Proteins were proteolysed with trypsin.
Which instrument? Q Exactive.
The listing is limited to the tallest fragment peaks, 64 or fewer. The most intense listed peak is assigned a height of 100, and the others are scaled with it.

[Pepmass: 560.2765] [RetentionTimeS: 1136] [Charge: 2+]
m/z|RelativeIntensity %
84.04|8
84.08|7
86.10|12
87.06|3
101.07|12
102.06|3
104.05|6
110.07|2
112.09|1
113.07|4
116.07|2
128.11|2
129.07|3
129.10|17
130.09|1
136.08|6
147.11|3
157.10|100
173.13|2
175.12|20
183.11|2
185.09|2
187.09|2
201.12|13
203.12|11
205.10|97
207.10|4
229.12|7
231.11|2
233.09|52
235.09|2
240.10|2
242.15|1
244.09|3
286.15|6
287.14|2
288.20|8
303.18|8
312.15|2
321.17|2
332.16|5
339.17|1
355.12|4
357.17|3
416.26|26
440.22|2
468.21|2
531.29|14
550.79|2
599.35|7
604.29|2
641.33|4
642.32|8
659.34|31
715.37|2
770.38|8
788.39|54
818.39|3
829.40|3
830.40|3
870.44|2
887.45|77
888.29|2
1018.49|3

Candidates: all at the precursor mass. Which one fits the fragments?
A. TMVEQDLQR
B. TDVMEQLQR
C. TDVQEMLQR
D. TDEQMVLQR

TMVEQDLQR, labeled A. Matched b and y fragment ions: 10 for A, 4 for B, 4 for C and 4 for D.

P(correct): 0.99
Ion assignments:
84.04  imm(E-H2O)
86.10  imm(L/I)
101.07  imm(Q)
102.06  imm(E)
104.05  imm(M)
112.09  imm(R-NH3)
175.12  y1+
201.12  internal VE-CO
203.12  internal MV-CO
205.10  a2+
229.12  internal VE
231.11  internal MV
233.09  b2+
242.15  internal LQ
244.09  internal QD
286.15  y2-NH3+
303.18  y2+
321.17  y5-H2O++
332.16  b3+
339.17  internal VEQ-H2O
357.17  internal VEQ
416.26  y3+
531.29  y4+
641.33  y5-H2O+
642.32  y5-NH3+
659.34  y5+
770.38  y6-H2O+
788.39  y6+
887.45  y7+
1018.49  y8+